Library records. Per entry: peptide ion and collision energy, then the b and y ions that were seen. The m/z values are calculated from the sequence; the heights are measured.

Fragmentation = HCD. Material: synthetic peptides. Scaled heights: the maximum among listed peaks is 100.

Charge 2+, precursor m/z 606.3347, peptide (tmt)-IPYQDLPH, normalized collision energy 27
  156.077[12] "y1"
  253.130[100] "y2"
  343.254[25] "b1"
  366.214[13] "y3"
  481.241[2] "y4"
  603.370[4] "b3"
  731.429[3] "b4"
  846.456[49] "b5"
  869.415[12] "y7"
  959.540[67] "b6"

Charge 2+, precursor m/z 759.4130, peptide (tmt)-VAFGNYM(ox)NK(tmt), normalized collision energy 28
  329.239[100] "b1"
  376.276[23] "y1"
  400.276[67] "b2"
  400.712[1] "y4++"
  490.319[20] "y2"
  547.344[34] "b3"
  559.779[1] "y7++"
  595.297[1] "y8++"
  604.366[11] "b4"
  637.354[6] "y3"
  718.409[22] "b5"
  800.417[4] "y4"
  881.472[8] "b6"
  914.460[2] "y5"
  971.482[8] "y6"
  1028.507[2] "b7"
  1118.550[6] "y7"
  1142.550[1] "b8"
  1189.587[10] "y8"

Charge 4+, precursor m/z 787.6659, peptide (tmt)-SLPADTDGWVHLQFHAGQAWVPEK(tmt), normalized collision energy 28
  301.689[22] "y3++"
  351.223[3] "y4++"
  376.276[7] "y1"
  430.286[2] "b2"
  505.318[3] "y2"
  602.371[100] "y3"
  645.330[2] "b15+++"
  669.009[4] "b16+++"
  688.016[3] "b17+++"
  701.440[12] "y4"
  704.857[5] "b11++"
  713.403[4] "b5"
  730.703[18] "b18+++"
  740.395[1] "y17+++"
  754.382[49] "b19+++"
  761.399[2] "b12++"
  812.420[1] "y19+++"
  814.451[1] "b6"
  816.408[24] "b20+++"
  825.428[3] "b13++"
  849.431[34] "b21+++"
  870.475[2] "y13++"
  887.519[6] "y5"
  898.962[2] "b14++"
  929.478[5] "b7"
  939.005[4] "y14++"
  958.556[3] "y6"
  967.492[4] "b15++"
  986.499[3] "b8"
  988.539[1] "y15++"
  1003.010[2] "b16++"
  1031.521[1] "b17++"
  1095.550[2] "b18++"
  1131.069[4] "b19++"
  1172.578[2] "b9"
  1224.108[3] "b20++"
  1271.647[2] "b10"
  1273.643[4] "b21++"

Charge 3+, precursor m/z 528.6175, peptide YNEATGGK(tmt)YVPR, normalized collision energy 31
  175.119[3] "y1"
  272.172[13] "y2"
  278.114[30] "b2"
  371.240[2] "y3"
  407.156[11] "b3"
  446.284[2] "y5++"
  474.795[11] "y6++"
  478.193[2] "b4"
  503.306[59] "y7++"
  534.303[4] "y4"
  553.830[100] "y8++"
  589.348[78] "y9++"
  653.869[90] "y10++"
  710.891[37] "y11++"

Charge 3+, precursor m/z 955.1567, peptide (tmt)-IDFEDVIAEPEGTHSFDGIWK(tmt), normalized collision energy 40
  343.254[15] "b1"
  376.276[33] "y1"
  458.281[27] "b2"
  562.355[32] "y2"
  605.350[11] "b3"
  609.827[2] "y8++"
  675.439[3] "y3"
  732.461[27] "y4"
  734.392[12] "b4"
  801.909[1] "y12++"
  847.488[11] "y5"
  849.419[100] "b5"
  948.488[49] "b6"
  994.556[9] "y6"
  1061.572[20] "b7"
  1081.588[13] "y7"
  1132.609[15] "b8"
  1218.647[3] "y8"
  1261.651[11] "b9"
  1376.716[1] "y10"
  1602.811[2] "y12"

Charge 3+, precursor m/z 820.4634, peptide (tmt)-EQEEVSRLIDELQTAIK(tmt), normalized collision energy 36
  359.213[15] "b1"
  376.276[42] "y1"
  487.271[6] "b2"
  489.360[25] "y2"
  544.283[13] "b7++"
  560.397[20] "y3"
  600.825[4] "b8++"
  616.314[10] "b3"
  657.367[7] "b9++"
  661.445[29] "y4"
  714.880[100] "b10++"
  745.357[16] "b4"
  764.967[1] "y11++"
  779.402[23] "b11++"
  789.503[15] "y5"
  808.483[3] "y12++"
  835.944[9] "b12++"
  844.425[16] "b5"
  858.017[10] "y13++"
  899.973[19] "b13++"
  902.587[14] "y6"
  922.538[7] "y14++"
  931.457[4] "b6"
  950.497[14] "b14++"
  986.015[17] "b15++"
  1031.630[43] "y7"
  1042.557[17] "b16++"
  1051.089[11] "y16++"
  1146.657[9] "y8"
  1259.741[3] "y9"
  1313.726[1] "b9"
  1372.825[3] "y10"
  1428.753[4] "b10"
  1557.796[2] "b11"
  1670.880[1] "b12"

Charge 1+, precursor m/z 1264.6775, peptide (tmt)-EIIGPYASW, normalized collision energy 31
  205.097[2] "y1"
  292.129[1] "y2"
  359.213[53] "b1"
  363.166[1] "y3"
  472.297[100] "b2"
  585.381[92] "b3"
  623.282[9] "y5"
  642.402[59] "b4"
  680.304[7] "y6"
  739.455[5] "b5"
  793.388[3] "y7"
  902.518[35] "b6"
  906.472[2] "y8"
  973.556[35] "b7"
  1060.588[18] "b8"

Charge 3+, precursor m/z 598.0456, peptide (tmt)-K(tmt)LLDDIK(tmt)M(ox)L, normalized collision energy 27
  279.137[5] "y2"
  294.218[4] "b1++"
  350.760[11] "b2++"
  407.302[35] "b3++"
  464.815[100] "b4++"
  522.329[93] "b5++"
  578.871[23] "b6++"
  636.395[10] "y3"
  749.479[22] "y4"
  757.500[6] "b7++"
  864.506[26] "y5"
  979.533[6] "y6"
  1092.617[6] "y7"

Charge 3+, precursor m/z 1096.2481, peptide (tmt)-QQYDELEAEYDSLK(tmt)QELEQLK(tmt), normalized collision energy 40
  358.229[67] "b1"
  376.276[100] "y1"
  486.287[40] "b2"
  489.360[29] "y2"
  617.418[29] "y3"
  649.351[14] "b3"
  737.456[11] "y8++"
  746.461[20] "y4"
  764.378[71] "b4"
  837.514[32] "y10++"
  859.545[20] "y5"
  893.420[61] "b5"
  976.559[7] "y12++"
  988.588[17] "y6"
  1006.504[30] "b6"
  1086.049[11] "b14++"
  1116.646[14] "y7"
  1135.547[39] "b7"
  1141.120[7] "y15++"
  1150.078[8] "b15++"
  1206.584[18] "b8"
  1214.600[14] "b16++"
  1335.627[26] "b9"
  1613.717[23] "b11"

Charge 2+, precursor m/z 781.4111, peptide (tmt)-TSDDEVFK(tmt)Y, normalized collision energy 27
  331.218[15] "b1"
  418.250[6] "b2"
  533.277[47] "b3"
  539.339[17] "y2"
  648.304[59] "b4"
  686.407[27] "y3"
  690.874[100] "b8++"
  777.346[32] "b5"
  785.476[20] "y4"
  876.415[28] "b6"
  914.518[50] "y5"
  1023.483[19] "b7"
  1029.545[48] "y6"
  1144.572[6] "y7"
  1231.604[25] "y8"

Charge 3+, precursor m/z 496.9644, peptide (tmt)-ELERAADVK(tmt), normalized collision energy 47
  359.213[53] "b1"
  376.276[100] "y1"
  379.224[14] "b4++"
  472.297[42] "b2"
  475.344[43] "y2"
  507.775[29] "b7++"
  590.371[24] "y3"
  601.339[27] "b3"
  661.408[14] "y4"
  732.445[14] "y5"

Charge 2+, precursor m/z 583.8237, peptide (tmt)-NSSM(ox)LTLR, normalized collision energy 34
  175.119[100] "y1"
  288.203[10] "y2"
  344.213[25] "b1"
  389.251[7] "y3"
  502.335[6] "y4"
  518.277[10] "b3"
  665.313[22] "b4"
  736.402[3] "y6"
  778.397[13] "b5"
  823.434[4] "y7"
  879.444[18] "b6"
  992.528[7] "b7"